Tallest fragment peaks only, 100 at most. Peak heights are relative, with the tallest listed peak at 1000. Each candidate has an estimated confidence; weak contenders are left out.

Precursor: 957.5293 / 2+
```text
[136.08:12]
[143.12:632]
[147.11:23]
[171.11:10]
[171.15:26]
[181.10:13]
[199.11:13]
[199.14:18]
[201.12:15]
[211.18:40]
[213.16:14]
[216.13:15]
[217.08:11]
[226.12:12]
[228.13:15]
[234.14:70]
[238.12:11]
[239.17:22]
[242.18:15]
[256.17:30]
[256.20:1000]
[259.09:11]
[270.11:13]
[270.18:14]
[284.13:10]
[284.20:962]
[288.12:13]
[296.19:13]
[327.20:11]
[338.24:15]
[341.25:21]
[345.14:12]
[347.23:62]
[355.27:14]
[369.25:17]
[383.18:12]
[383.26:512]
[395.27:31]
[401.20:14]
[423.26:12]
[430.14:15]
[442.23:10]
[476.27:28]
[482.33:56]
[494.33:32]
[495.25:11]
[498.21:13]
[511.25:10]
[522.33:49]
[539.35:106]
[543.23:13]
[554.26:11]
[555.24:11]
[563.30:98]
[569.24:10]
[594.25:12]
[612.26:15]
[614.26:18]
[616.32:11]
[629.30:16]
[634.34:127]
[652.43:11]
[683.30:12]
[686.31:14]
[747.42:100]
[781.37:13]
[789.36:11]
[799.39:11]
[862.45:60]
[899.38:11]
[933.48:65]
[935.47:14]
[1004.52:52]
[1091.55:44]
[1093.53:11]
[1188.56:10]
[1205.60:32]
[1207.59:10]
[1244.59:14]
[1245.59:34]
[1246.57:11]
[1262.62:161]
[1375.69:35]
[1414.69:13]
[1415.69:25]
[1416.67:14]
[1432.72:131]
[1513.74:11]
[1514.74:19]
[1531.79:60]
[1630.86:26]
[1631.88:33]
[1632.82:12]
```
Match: [+57.0215]-ILVVGIGNSAADIASELSK (85%)
Modifications: carbamidomethylation on the N-terminus; Formula: C83H144N22O29; Precursor mass error: -1.5 ppm
Ion assignments: y1 at 147.11, y2 at 234.14, y3 at 347.23, y4 at 476.27, y5 at 563.30, y6 at 634.34, y7 at 747.42, y8 at 862.45, y9 at 933.48, y10 at 1004.52, y11 at 1091.55, y12 at 1205.60, y13 at 1262.62, y14 at 1375.69, y15 at 1432.72, y16 at 1531.79, y17 at 1630.86, b1 at 171.11, b2 at 284.20, b3 at 383.26, b4 at 482.33, b5 at 539.35, b6 at 652.43, y2-H2O at 216.13, y12-NH3 at 1188.56, y13-NH3 at 1245.59, y15-NH3 at 1415.69, a1 at 143.12, a2 at 256.20, a3 at 355.27, internal VV-CO at 171.15, internal VV at 199.14, internal LS at 201.12, internal LV at 213.16, internal SE at 217.08, internal GIG at 228.13, internal VVG at 256.17, internal ASE-H2O at 270.11, internal VGI at 270.18, internal ASE at 288.12, internal VGIG at 327.20, internal SAAD at 345.14, internal LVVG at 369.25, internal IASE at 401.20

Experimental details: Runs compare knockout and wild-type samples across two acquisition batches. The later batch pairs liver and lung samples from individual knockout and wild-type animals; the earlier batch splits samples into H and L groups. Proteins were cut into peptides with trypsin. Peptides were fragmented with HCD.